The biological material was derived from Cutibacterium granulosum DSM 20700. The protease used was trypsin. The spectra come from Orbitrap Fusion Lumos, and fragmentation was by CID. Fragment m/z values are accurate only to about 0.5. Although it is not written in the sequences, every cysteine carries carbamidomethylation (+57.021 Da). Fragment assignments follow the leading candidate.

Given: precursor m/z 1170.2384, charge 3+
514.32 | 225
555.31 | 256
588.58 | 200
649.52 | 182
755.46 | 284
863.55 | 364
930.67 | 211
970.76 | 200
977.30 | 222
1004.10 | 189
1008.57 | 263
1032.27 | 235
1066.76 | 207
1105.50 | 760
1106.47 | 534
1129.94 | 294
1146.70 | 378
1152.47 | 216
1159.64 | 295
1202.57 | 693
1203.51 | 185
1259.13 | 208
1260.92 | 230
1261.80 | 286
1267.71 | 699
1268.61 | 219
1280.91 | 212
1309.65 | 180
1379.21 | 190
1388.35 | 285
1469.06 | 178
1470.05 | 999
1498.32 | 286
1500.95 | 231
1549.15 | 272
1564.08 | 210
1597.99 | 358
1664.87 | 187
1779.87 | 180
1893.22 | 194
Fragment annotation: 555.31 = y5 | 755.46 = y7 | 1159.64 = y11 | 1779.87 = y17 | 1388.35 = y26++ | 1470.05 = y27++ | 1498.32 = y28++ | 1549.15 = y29++ | 1597.99 = y30++ | 514.32 = b5 | 863.55 = b8 | 1105.50 = b10 | 1379.21 = y26-H2O++ | 1202.57 = b11 or y23++ | 1106.47 = b10 isotope
Suggested sequence: LAEVTGYEIEPADDLIESSSDN[+0.9840]GAYITVHSAIK (prob. 60%); else none of these (prob. 40%)
Observed mass: 3507.693 Da